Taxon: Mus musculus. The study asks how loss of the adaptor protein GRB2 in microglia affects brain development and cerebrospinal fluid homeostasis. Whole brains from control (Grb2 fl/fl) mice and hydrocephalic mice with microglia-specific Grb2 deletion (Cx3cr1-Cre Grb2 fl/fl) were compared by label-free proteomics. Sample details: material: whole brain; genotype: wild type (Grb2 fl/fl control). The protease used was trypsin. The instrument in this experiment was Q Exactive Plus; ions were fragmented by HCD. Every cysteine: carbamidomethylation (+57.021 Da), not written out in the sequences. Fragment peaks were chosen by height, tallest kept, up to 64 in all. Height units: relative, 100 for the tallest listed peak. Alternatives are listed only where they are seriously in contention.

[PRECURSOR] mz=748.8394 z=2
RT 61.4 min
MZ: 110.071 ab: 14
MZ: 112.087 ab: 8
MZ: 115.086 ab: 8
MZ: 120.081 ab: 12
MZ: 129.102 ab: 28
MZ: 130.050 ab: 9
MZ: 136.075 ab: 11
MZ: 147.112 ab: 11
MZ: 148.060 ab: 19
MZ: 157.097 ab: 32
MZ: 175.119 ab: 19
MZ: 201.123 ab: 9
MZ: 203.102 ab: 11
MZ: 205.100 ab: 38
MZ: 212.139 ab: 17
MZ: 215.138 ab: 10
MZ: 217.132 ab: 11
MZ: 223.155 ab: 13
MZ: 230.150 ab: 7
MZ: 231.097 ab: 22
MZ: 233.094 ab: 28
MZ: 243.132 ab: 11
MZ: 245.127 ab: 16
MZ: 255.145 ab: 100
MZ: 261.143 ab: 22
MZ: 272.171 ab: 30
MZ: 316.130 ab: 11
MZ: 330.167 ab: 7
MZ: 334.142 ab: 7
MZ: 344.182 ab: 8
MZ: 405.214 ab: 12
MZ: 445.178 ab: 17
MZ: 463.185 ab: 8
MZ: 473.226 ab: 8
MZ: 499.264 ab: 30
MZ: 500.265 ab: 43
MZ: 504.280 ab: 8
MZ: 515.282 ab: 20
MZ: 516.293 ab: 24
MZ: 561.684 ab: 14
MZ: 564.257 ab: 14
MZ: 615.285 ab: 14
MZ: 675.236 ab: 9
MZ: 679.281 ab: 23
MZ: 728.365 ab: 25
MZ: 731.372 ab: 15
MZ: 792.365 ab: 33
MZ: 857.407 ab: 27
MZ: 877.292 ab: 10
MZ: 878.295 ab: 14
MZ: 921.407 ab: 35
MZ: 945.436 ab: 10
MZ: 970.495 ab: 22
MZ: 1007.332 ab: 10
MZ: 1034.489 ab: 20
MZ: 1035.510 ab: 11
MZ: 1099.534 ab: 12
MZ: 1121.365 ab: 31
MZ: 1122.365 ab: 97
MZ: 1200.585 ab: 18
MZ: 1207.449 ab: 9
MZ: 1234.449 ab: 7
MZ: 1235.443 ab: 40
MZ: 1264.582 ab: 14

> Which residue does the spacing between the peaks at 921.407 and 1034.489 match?
The two peaks differ by 113.082; this matches leucine or isoleucine (L/I), residue mass 113.084.

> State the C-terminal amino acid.
Arginine (R).

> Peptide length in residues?
Its length is 12 residues.

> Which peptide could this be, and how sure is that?
TMTELEIDM(ox)NQR
Confidence: near certain, 99%

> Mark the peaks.
175.119 (y1); 564.257 (y4); 679.281 (y5); 792.365 (y6); 921.407 (y7); 1034.489 (y8); 1264.582 (y10); 233.094 (b2); 334.142 (b3); 463.185 (b4); 615.285 (y5-CH4SO); 728.365 (y6-CH4SO); 857.407 (y7-CH4SO); 970.495 (y8-CH4SO); 1099.534 (y9-CH4SO); 1200.585 (y10-CH4SO); 316.130 (b3-H2O); 445.178 (b4-H2O); 205.100 (a2); 344.182 (internal-TEL); 473.226 (internal-TELE); 112.087 (R-NH3 immonium)
Probably mixed in: SGYHDDSDEDLLE (2+, m/z 747.80): 148.060 (y1); 261.143 (y2); 675.236 (b6); 877.292 (b8); 1121.365 (b10); 1234.449 (b11)